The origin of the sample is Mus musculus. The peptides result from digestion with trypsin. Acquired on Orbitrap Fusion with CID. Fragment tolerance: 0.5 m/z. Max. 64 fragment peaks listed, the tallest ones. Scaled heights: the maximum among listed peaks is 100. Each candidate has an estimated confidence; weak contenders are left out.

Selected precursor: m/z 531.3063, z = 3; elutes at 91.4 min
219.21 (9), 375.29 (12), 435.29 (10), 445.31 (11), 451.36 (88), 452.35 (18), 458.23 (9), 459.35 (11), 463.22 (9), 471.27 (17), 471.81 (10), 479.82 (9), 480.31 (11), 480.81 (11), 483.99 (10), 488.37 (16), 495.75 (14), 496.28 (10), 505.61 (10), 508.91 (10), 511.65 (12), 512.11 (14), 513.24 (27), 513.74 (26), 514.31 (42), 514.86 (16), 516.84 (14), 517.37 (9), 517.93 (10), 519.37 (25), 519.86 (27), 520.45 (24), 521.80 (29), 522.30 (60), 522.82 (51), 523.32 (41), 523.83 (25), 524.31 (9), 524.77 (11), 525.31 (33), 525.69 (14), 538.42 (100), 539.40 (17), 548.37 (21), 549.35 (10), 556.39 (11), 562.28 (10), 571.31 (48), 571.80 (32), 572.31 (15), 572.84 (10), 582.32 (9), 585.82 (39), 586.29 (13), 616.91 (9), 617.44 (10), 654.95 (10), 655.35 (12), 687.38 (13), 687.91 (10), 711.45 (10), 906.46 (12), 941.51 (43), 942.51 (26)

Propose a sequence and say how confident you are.
HALIIYDDLSK(+304.21) (0.98)

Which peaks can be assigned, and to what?
y2 = 538.42, y1 = 451.36, y6++ = 522.82, b10++ = 571.31, b8 = 941.51, precursor-H2O+++ = 525.31, b8 13C = 942.51, b5 = 548.37, y1 13C = 452.35, y2 13C = 539.40, b8++ = 471.27, b5 13C = 549.35, b4 = 435.29, b6 = 711.45

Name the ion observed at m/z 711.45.
m/z: 711.45 | Ion: b6 | Description: the first 6 residues (HALIIY), charge 1+

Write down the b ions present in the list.
b4, b5, b6, b8 and b10.

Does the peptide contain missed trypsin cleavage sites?
Zero missed sites.